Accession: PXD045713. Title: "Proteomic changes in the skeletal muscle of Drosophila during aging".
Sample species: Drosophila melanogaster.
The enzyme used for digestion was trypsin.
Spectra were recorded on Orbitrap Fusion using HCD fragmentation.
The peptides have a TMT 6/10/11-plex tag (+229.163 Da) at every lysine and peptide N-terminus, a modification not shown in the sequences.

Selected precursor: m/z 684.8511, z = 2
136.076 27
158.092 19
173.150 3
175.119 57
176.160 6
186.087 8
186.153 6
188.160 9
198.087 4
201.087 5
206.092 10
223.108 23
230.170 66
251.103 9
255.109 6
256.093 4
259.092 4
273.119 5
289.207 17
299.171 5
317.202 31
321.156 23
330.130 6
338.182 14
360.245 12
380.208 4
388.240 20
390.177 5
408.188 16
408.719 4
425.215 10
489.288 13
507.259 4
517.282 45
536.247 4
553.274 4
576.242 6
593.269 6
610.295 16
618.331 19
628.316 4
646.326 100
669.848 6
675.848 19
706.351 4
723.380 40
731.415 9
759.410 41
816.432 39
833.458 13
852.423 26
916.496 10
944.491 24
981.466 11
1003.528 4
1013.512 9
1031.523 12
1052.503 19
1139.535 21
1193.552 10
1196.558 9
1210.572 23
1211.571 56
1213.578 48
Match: SAEELGQSYR
Estimated confidence: almost certain
Could also be: nothing close
Modified residues: only the fixed ones
Elemental formula: C55[13C]4H94N15[15N]O21
Calculated monoisotopic mass: 1367.6884 Da
Precursor mass error: -0.5 ppm
Explained intensity: 78%
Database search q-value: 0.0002
Protein match: Uncharacterized protein, isoform A (CG32950, Q9VBC1)
Location: 14-23
Organism: Drosophila melanogaster
Neutral mass: 1367.688 Da
Order not fixed by the main ion series: none
Fragment assignments: Y immonium = 136.076; y1-NH3 = 158.092; y1 = 175.119; GQ internal = 186.087; AE internal = 201.087; SY-CO internal = 223.108; cleaved tag = 230.170; SY internal = 251.103; GQS-H2O internal = 255.109; EE internal = 259.092; GQS internal = 273.119; a1 = 289.207; LGQ internal = 299.171; b1 = 317.202; y2-NH3 = 321.156; AEE internal = 330.130; y2 = 338.182; a2 = 360.245; b2 = 388.240; y3-NH3 = 408.188; y3 = 425.215; a3 = 489.288; b3 = 517.282; y4-NH3 = 536.247; y4 = 553.274; y5-NH3 = 593.269; y5 = 610.295; a4 = 618.331; b4-H2O = 628.316; b4 = 646.326; precursor-H2O^2 = 675.848; y6-NH3 = 706.351; y6 = 723.380; a5 = 731.415; b5 = 759.410; b6 = 816.432; y7 = 852.423; a7 = 916.496; b7 = 944.491; y8 = 981.466; a8 = 1003.528; b8-H2O = 1013.512; b8 = 1031.523; y9 = 1052.503